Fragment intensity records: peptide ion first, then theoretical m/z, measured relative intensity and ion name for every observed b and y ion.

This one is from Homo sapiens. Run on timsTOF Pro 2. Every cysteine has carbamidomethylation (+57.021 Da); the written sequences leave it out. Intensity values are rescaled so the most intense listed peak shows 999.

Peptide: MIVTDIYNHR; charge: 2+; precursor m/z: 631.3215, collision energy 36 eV
245.13 648 b2
344.20 926 b3
445.25 126 b4
560.27 522 b5
589.28 708 y4
702.37 999 y5
817.40 450 y6
918.44 873 y7
1017.51 258 y8
1130.60 549 y9

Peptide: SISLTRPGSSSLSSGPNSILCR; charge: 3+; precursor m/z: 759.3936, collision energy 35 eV
335.15 511 y2
430.23 743 y7++
458.74 523 y8++
502.25 651 y9++
537.28 563 b11++
561.32 511 y4
593.82 999 b12++
637.34 540 b13++
648.35 320 y5
658.39 459 b6
680.86 505 b14++
762.39 354 y6
809.90 633 y16++
814.92 558 b17++
859.45 470 y7
899.49 500 b9
916.47 447 y8
986.53 436 b10
995.01 505 y19++
1003.50 546 y9
1038.53 865 y20++
1073.56 244 b11
1090.53 651 y10
1186.64 407 b12

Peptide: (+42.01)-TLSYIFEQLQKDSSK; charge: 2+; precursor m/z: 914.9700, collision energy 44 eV
344.18 159 b3
507.24 999 b4
564.30 394 y5
933.50 159 y8
1024.50 240 b8
1137.58 620 b9
1322.70 212 y11
1485.76 108 y12

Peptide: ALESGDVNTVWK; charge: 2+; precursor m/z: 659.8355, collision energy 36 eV
314.17 85 b3
333.19 116 y2
401.20 105 b4
432.26 112 y3
458.22 236 b5
533.31 98 y4
573.25 135 b6
647.35 591 y5
672.32 87 b7
746.42 223 y6
786.36 76 b8
861.45 473 y7
887.41 136 b9
918.47 683 y8
986.48 87 b10
1005.50 118 y9
1134.54 999 y10
1172.56 59 b11